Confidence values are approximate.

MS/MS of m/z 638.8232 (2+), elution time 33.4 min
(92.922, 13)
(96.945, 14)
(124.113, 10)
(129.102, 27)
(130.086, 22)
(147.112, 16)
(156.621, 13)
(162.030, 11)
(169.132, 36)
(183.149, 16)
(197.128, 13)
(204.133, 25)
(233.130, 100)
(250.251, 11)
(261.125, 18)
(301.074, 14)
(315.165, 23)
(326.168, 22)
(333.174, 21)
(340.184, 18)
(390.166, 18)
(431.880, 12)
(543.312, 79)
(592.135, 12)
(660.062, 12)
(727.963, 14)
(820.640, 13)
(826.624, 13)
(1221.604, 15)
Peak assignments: 233.130 a2, 543.312 y5, 129.102 y1-H2O, 204.133 y2, 315.165 y3-H2O, 130.086 y1-NH3, 326.168 b3-CH4SO, 333.174 y3, 340.184 PIE internal, 261.125 b2, 390.166 b3, 147.112 y1, 197.128 b2-CH4SO
Call: M[Oxidation]IESTGVPIEGK
Reliability: 99%
Lower-ranked matches: none found
Modifications: oxidation on M1
Monoisotopic mass: 1275.6381 Da
Mass error: -4.9 ppm
Explained intensity: 64%
Cleavages seen: 6 of 11
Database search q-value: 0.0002
Source protein: Bifunctional protein FolD (folD, A0A0K2G8C4)
Location: 149-160
Protein's organism: Nitrospira moscoviensis

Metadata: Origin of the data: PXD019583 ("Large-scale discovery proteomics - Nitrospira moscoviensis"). The biological source of the sample is Nitrospira moscoviensis. Recorded for this sample: run type: fraction series; strain: M-1; genome: NZ_CP011801.1; material: cells; medium: NOB mineral salts medium with nitrite; setting: membrane bioreactor, steady state; extract: soluble protein fraction, high pH reversed-phase fractionated; fraction: high pH fraction 2. For digestion, trypsin was used. Mass spectrometer: Q Exactive.